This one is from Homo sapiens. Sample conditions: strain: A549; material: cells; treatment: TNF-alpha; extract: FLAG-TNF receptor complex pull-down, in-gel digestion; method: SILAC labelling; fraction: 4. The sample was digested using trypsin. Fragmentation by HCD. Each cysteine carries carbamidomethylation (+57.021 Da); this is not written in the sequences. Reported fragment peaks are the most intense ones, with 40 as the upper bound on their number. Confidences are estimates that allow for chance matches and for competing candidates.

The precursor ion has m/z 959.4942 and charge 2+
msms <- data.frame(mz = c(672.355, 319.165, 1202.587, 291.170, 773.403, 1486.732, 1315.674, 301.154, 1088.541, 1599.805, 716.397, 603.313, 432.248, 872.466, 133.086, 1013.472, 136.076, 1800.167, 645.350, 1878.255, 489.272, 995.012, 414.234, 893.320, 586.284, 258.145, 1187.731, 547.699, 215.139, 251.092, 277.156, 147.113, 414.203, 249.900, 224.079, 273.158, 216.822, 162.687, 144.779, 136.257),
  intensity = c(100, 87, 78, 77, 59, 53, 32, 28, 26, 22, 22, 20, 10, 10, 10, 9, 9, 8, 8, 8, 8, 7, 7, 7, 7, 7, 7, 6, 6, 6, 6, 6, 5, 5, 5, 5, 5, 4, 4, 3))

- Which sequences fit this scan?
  {"(+42.01)-LYIGNLNESVTPADLEK": "99%"}

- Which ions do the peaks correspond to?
  - 672.355: y6
- 319.165: b2
- 1202.587: y11
- 291.170: a2
- 773.403: y7
- 1486.732: y14
- 1315.674: y12
- 301.154: b2-H2O
- 1088.541: y10
- 1599.805: y15
- 716.397: b6
- 603.313: b5
- 432.248: b3
- 872.466: y8
- 136.076: imm Y
- 489.272: b4
- 414.234: b3-H2O
- 586.284: b5-NH3
- 258.145: y2-H2O
- 277.156: YI internal
- 147.113: y1